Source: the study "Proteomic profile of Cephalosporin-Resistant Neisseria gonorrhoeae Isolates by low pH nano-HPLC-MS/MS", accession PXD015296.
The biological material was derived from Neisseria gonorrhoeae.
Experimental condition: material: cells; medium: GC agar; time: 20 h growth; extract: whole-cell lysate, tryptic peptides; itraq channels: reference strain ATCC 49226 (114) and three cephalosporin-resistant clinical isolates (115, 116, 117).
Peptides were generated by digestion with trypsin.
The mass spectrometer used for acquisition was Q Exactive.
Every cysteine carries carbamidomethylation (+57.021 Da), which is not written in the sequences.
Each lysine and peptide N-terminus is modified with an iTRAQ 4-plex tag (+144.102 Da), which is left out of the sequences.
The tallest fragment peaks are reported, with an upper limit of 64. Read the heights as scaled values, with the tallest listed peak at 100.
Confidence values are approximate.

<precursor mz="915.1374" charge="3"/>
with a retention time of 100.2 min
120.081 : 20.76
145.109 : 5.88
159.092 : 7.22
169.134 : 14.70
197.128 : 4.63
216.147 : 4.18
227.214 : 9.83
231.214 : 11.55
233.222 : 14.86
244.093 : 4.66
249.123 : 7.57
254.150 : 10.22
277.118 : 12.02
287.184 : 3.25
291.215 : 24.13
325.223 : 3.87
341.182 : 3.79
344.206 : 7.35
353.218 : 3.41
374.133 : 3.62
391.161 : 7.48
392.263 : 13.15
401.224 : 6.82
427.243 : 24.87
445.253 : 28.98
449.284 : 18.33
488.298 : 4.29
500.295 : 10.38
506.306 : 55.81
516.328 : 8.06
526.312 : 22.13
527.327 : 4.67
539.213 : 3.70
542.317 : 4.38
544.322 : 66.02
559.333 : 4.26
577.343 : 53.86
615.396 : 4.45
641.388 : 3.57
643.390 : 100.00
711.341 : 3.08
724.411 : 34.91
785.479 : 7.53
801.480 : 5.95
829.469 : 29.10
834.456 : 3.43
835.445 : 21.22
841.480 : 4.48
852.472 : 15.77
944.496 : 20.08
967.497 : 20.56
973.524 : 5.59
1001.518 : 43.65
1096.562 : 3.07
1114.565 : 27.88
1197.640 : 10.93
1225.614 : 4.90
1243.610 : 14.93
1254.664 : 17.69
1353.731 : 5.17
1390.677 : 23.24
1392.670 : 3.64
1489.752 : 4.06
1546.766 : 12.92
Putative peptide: AAGTVVWN(deam)GPVGVFEFDQFAGGTK 99%
Formula: C122[13C]6H187N29[15N]2O36; Precursor mass error: +0.2 ppm; Source protein: Phosphoglycerate kinase (pgk, Q5F5K5); Taxon: Neisseria gonorrhoeae; Measured neutral mass: 2742.390 Da
Fragment ions:
120.08 Imm-F
145.11 whole tag
159.09 Imm-W
169.13 internal-PV-CO
197.13 internal-PV
216.15 b(1)
244.09 internal-DQ
249.12 internal-FE-CO
254.15 internal-GPV
277.12 internal-FE
287.18 b(2)
291.22 y(1)
344.21 b(3)
353.22 internal-PVGV
391.16 internal-FDQ
392.26 y(2)
427.24 b(4)-H2O
445.25 b(4)
449.28 y(3)
488.30 y(4)-H2O
506.31 y(4)
516.33 a(5)
526.31 b(5)-H2O
539.21 internal-FEFD
544.32 b(5)
559.33 y(5)-H2O
577.34 y(5)
615.40 a(6)
643.39 b(6)
724.41 y(6)
801.48 a(7)
829.47 b(7)
834.46 y(7)-H2O
835.45 y(7)-NH3
852.47 y(7)
944.50 b(8)
967.50 y(8)
973.52 a(9)
1001.52 b(9)
1096.56 y(9)-H2O
1114.57 y(9)
1197.64 b(11)
1243.61 y(10)
1254.66 b(12)
1353.73 b(13)
1390.68 y(11)
1489.75 y(12)
1546.77 y(13)